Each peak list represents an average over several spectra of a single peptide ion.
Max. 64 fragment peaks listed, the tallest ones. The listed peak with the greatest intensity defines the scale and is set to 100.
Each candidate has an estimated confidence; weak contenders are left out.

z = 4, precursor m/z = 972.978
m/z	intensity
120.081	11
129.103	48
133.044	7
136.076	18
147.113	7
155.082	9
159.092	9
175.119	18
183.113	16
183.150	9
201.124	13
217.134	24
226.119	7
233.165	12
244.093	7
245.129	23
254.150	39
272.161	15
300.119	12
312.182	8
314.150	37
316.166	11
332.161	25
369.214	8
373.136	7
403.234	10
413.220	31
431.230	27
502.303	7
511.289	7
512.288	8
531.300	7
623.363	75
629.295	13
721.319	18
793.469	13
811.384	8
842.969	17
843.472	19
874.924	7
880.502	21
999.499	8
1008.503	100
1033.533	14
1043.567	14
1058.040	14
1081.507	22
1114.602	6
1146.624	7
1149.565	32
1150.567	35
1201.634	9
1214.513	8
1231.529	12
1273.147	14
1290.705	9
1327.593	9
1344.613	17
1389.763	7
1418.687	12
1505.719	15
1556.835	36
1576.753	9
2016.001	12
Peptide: GGEELETLC[Carbamidomethyl]NAGIPFSVVPGITAASGC[Carbamidomethyl]SAYSGIPLTHR
Reliability: 0.99
PTMs: carbamidomethylation on C9 and carbamidomethylation on C27 | Molecular formula: C168H266N46O56S2 | Monoisotopic mass: 3887.8822 Da | Order taken from the database: G1-E3, L5-G12, P14-V17, P19-I21, T22-A23, G26-C27, G32-I33, P34-T36
Fragment ions: 175.119: y1 +R, 312.182: y2 +H, 623.363: y5 +PLT, 793.469: y7 +GI, 880.502: y8 +S, 1043.567: y9 +Y, 1114.602: y10 +A, 1201.634: y11 +S, 1418.687: y13 +GC[Carbamidomethyl], 1505.719: y14 +S, 1576.753: y15 +A, 874.924: y17^2 +TA, 2016.001: y20 +PGI, 1008.503: y20^2, 1058.040: y21^2 +V, 1273.147: y25^2, 244.093: b3 +GGE, 373.136: b4 +E, 1231.529: b12, 1344.613: b13 +I, 999.499: y20-H2O^2, 811.384: b8-H2O, 1327.593: b13-NH3, 155.082: PG internal, 217.134: PF-CO internal, 245.129: PF internal, 254.150: VPG internal, 272.161: GIT internal, 314.150: PFS-H2O internal, 332.161: PFS internal, 369.214: PGIT internal, 431.230: PFSV internal, 511.289: PGITAA internal, 120.081: immonium F, 133.044: immonium C(cam), 136.076: immonium Y

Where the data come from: Derived from Escherichia coli. Fragmentation method: HCD.